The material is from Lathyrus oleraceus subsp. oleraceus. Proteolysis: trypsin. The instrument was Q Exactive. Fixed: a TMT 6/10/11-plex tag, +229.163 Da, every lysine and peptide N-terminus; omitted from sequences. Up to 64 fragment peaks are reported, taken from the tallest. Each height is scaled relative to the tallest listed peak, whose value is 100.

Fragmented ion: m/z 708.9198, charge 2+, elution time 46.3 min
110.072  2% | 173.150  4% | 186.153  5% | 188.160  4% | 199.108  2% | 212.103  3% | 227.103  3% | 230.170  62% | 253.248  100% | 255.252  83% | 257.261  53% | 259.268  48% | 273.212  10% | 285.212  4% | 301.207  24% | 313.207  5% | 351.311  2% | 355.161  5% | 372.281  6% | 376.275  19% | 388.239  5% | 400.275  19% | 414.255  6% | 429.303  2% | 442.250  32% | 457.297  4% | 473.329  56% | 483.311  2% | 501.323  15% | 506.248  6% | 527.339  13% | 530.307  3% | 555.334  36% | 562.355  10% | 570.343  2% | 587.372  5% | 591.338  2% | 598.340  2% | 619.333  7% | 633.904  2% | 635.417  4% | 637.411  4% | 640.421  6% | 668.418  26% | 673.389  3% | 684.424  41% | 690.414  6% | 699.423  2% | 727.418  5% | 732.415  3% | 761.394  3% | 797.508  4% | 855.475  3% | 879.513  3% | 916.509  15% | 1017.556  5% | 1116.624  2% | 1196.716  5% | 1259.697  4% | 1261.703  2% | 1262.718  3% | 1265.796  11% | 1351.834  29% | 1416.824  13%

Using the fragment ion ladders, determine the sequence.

Precursor m/z 708.9198, charge 2+, neutral mass 1415.825 Da.

The y-ion series, read from the C-terminus, with a start of 19.018 (water plus a proton):
y1 376.275: +357.257 = K(+229.16)
y2 562.355: +186.080 = W
y3 690.414: +128.059 = Q
y5 916.509: +226.095 = possibly E + P (order not shown)
y6 1017.556: +101.047 = T
y7 1116.624: +99.068 = V
From the last y ion to the whole peptide (MH+): 300.21 = A with the terminal +229.16

b ions in order from the N-terminus, measured from a proton (1.007):
b1 301.207: +300.200 = A with the terminal +229.16
b2 400.275: +99.068 = V
b3 501.323: +101.048 = T
b5 727.418: +226.095 = possibly E + P (order not shown)
b6 855.475: +128.057 = Q
Between the last b ion and the whole peptide (MH+ - H2O): 543.35 = possibly K(+229.16) + W (order not shown)

From these steps alone: AVT<226.095>QWK.

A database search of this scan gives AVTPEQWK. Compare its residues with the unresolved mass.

The gap of 226.095 is PE, calculated 226.095.
Its calculated mass is 1415.818 Da, and the precursor gives 1415.825.

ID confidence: 99%
Marked peaks:
  230.170 intact tag
  273.212 a1
  301.207 b1
  355.161 int. PEQ
  372.281 a2
  376.275 y1
  400.275 b2
  473.329 a3
  483.311 b3-H2O
  501.323 b3
  562.355 y2
  673.389 y3-NH3
  690.414 y3
  699.423 a5
  727.418 b5
  855.475 b6
  916.509 y5
  1017.556 y6
  1116.624 y7
  1416.824 precursor